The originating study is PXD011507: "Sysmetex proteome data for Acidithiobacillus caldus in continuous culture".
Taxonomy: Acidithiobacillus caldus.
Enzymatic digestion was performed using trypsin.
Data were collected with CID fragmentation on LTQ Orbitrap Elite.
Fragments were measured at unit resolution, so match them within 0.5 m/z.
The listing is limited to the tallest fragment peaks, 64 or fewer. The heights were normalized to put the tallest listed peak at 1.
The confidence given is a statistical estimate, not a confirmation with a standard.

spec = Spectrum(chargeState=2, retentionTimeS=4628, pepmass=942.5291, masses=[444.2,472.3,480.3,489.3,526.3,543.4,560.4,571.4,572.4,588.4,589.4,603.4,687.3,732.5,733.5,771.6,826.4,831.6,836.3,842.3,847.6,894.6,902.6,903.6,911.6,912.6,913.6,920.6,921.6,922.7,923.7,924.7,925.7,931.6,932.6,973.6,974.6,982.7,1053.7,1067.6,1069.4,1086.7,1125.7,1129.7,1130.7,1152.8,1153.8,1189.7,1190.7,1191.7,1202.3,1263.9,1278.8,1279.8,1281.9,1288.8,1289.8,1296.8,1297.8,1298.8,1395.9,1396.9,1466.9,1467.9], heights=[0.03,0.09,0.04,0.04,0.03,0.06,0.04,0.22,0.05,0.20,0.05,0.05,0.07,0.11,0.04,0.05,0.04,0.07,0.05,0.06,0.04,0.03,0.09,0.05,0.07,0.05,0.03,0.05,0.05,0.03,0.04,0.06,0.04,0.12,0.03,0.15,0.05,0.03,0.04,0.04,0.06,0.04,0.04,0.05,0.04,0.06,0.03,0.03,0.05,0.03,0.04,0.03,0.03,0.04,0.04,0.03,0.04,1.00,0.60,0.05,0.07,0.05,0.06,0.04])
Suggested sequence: NVGFAVPLIAAVETVNNR, 99%
Precursor error: +9.1 ppm; From protein: UDP-glucose 6-dehydrogenase (BAE27_02790, A0A1E7YQ43); Protein's organism: Acidithiobacillus caldus
Peaks accounted for: y12 1296.8, y12 13C 1297.8, b6-NH3 571.4, b6 588.4, y9 973.6, y6 732.5, y8 902.6, b5-NH3 472.3, b9 911.6, y13 1395.9, y7 831.6, y14 1466.9, b12 1152.8, y5 603.4, y9 13C 974.6, y13 13C 1396.9, b6 13C 589.4, b6-NH3 13C 572.4, b9 13C 912.6, y8 13C 903.6, b5 489.3, b11 1053.7, b13 1281.9, y10 1086.7, y14 13C 1467.9, y12-NH3 1279.8, y6 13C 733.5, a6 560.4, b10 982.7, y12-H2O 1278.8, b12 13C 1153.8, b9-NH3 894.6